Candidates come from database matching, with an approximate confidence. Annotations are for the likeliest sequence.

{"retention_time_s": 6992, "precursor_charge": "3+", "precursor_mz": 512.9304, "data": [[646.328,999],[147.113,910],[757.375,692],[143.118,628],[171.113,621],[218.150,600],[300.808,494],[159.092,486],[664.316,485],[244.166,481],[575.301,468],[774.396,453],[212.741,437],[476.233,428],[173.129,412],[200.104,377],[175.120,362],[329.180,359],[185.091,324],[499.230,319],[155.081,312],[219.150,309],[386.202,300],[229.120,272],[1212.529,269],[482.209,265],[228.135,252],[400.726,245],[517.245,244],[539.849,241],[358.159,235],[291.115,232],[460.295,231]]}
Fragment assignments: 646.328 y6 | 147.113 y1 | 757.375 y7-NH3 | 143.118 int(AV-CO) | 171.113 int(AV) | 218.150 y2 | 664.316 b6 | 575.301 y5 | 774.396 y7 | 476.233 y4 | 200.104 b2 | 329.180 y3-H2O | 499.230 b5-H2O | 386.202 b4 | 229.120 int(VE) | 228.135 int(VQ) | 517.245 b5 | 358.159 int(VEE)
Proposed sequence: QAVSMFVQAVEEAK
Estimated probability: 99%
PTMs: none
Formula: C67H109N17O22S
Error: +2.6 ppm
Matched intensity: 63%
Taxon: Rattus norvegicus
Residues the ladder does not order: Q1-A2, V3-S4

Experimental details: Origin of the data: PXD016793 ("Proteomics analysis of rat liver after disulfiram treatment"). Source organism: Rattus norvegicus. Enzyme: trypsin. Precursors were fragmented using HCD; instrument: Q Exactive.